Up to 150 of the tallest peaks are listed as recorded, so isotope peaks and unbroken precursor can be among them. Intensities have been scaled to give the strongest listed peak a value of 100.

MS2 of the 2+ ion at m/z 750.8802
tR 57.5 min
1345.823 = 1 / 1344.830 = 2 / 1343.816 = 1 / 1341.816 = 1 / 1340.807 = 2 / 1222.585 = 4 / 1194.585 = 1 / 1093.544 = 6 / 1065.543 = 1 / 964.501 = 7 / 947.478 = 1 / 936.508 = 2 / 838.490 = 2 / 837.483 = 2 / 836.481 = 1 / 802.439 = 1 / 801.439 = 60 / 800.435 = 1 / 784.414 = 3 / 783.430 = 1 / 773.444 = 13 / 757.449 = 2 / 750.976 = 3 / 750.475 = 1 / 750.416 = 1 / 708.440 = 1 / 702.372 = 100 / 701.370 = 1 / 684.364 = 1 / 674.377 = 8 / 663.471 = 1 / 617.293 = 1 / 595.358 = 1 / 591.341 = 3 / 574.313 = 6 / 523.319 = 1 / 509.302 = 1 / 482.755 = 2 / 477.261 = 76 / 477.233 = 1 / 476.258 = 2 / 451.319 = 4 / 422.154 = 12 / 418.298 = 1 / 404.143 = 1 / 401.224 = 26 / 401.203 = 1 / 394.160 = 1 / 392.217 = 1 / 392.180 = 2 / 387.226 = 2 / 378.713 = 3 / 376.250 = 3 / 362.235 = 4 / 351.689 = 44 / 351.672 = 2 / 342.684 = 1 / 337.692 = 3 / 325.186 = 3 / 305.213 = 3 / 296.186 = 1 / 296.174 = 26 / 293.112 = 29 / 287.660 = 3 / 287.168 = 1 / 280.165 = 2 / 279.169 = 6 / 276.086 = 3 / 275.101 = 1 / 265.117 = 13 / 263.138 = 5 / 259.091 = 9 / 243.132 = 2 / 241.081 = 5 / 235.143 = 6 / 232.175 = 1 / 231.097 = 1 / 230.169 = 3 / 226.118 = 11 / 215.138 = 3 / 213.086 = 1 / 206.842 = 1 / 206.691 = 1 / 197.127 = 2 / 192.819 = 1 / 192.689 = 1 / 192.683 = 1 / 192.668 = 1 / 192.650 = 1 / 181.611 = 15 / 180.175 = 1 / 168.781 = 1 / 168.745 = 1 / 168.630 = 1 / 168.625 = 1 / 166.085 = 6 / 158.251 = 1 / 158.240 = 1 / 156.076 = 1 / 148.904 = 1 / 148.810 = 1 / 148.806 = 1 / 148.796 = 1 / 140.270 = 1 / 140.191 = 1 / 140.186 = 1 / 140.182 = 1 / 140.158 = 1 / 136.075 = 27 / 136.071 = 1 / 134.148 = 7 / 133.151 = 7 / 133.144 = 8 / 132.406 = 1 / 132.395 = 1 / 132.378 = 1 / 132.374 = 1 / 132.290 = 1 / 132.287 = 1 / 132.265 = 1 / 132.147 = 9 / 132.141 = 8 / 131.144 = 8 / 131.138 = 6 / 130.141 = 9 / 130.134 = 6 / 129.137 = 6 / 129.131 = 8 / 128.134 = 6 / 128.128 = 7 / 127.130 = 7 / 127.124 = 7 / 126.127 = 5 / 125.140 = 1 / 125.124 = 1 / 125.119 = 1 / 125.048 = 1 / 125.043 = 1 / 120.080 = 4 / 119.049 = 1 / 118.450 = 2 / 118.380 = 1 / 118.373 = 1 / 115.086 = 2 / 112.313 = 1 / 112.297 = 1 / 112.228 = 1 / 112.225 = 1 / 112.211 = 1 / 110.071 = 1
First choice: (tmtpro)-GDPQVYEELF (99%)
Mods: a TMTpro tag on the N-terminus | Chemical formula: C63[13C]7H102N12[15N]2O22 | Theoretical neutral mass: 1499.7469 Da | Precursor mass error: -0.7 ppm | Backbone bonds with an ion: 9 of 9 | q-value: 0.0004 | Source protein: Eukaryotic translation initiation factor 3 subunit L (EIF3L, Q9Y262) | Taxon: Homo sapiens | Neutral mass: 1499.746 Da
Fragment matches: 120.080 is Imm-F | 126.127 is reporter | 127.124 is reporter | 127.130 is reporter | 128.128 is reporter | 128.134 is reporter | 129.131 is reporter | 129.137 is reporter | 130.134 is reporter | 130.141 is reporter | 131.138 is reporter | 131.144 is reporter | 132.141 is reporter | 132.147 is reporter | 133.144 is reporter | 133.151 is reporter | 134.148 is reporter | 136.075 is Imm-Y | 166.085 is y1 | 213.086 is int. DP | 215.138 is int. EL-CO | 226.118 is int. PQ | 231.097 is int. EE-CO | 235.143 is int. VY-CO | 241.081 is int. EE-H2O | 243.132 is int. EL | 259.091 is int. EE | 263.138 is int. VY | 265.117 is int. YE-CO | 275.101 is int. YE-H2O | 279.169 is y2 | 293.112 is int. YE | 305.213 is cleaved tag | 325.186 is int. PQV | 362.235 is b1 | 392.180 is int. VYE | 404.143 is int. YEE-H2O | 422.154 is int. YEE | 477.261 is b2 | 574.313 is b3 | 617.293 is int. PQVYE | 674.377 is a4 | 684.364 is b4-H2O | 702.372 is b4 | 773.444 is a5 | 783.430 is b5-H2O | 784.414 is b5-NH3 | 801.439 is b5 | 802.439 is b5 isotope | 936.508 is a6 | 947.478 is b6-NH3 | 964.501 is b6 | 1065.543 is a7 | 1093.544 is b7 | 1194.585 is a8 | 1222.585 is b8

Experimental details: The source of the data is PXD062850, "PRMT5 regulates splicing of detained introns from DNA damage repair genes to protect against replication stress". Organism of origin: Homo sapiens. Conditions of this sample: material: Merkel cell carcinoma cells. Digestion protease: trypsin. Fragmentation: HCD; instrument: Orbitrap Eclipse.